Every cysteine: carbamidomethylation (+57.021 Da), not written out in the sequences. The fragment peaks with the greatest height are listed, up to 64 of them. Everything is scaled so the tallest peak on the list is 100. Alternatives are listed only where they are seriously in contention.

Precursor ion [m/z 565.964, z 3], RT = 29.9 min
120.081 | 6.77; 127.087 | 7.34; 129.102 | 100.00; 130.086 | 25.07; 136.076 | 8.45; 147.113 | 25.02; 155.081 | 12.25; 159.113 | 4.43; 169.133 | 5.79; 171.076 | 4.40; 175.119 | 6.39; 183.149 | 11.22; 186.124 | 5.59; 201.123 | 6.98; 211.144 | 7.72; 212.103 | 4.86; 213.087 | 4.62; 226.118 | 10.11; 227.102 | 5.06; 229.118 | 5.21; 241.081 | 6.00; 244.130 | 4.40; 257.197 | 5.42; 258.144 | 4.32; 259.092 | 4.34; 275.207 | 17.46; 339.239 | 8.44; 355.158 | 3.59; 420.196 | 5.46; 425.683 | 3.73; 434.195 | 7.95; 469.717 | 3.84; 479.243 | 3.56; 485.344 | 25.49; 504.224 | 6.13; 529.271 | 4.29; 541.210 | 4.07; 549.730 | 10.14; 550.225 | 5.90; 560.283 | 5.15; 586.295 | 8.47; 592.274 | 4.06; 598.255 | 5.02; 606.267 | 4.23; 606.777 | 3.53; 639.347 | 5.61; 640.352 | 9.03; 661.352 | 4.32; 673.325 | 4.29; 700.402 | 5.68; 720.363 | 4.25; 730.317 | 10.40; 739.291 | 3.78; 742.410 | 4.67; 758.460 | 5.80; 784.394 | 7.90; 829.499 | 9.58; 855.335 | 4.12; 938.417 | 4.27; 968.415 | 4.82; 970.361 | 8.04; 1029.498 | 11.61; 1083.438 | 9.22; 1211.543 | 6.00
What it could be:
* KDLEEDHACIPIKK (99%)
Modifications: only the fixed ones
Formula: C73H122N20O24S
Calculated monoisotopic mass: 1694.8662 Da
Matched intensity: 56%
Bond coverage: 9 of 13
From protein: Elongation factor 2 (EEF2, P13639)
Species: Homo sapiens
Order taken from the database: L3-D6, P11-I12
Assignments:
- 129.102: y1-H2O
- 130.086: y1-NH3
- 147.113: y1
- 226.118: b2-H2O
- 227.102: b2-NH3
- 244.130: b2
- 257.197: y2-H2O
- 275.207: y2
- 339.239: internal PIK
- 425.683: b7-NH3++
- 434.195: b7++
- 469.717: b8++
- 485.344: y4
- 541.210: b9-NH3++
- 549.730: b9++
- 560.283: precursor-NH3+++
- 606.267: b10++
- 730.317: b6
- 758.460: y6
- 784.394: y13++
- 829.499: y7
- 938.417: b8
- 1211.543: b10

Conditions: Sample source (organism): Homo sapiens. Experimental condition: material: colon mucosa biopsy (sigmoid); clinical group: ulcerative colitis (non-inflamed tissue); method: nanoLC C18, Q Exactive Plus, positive DDA, label-free. Fragmentation = HCD.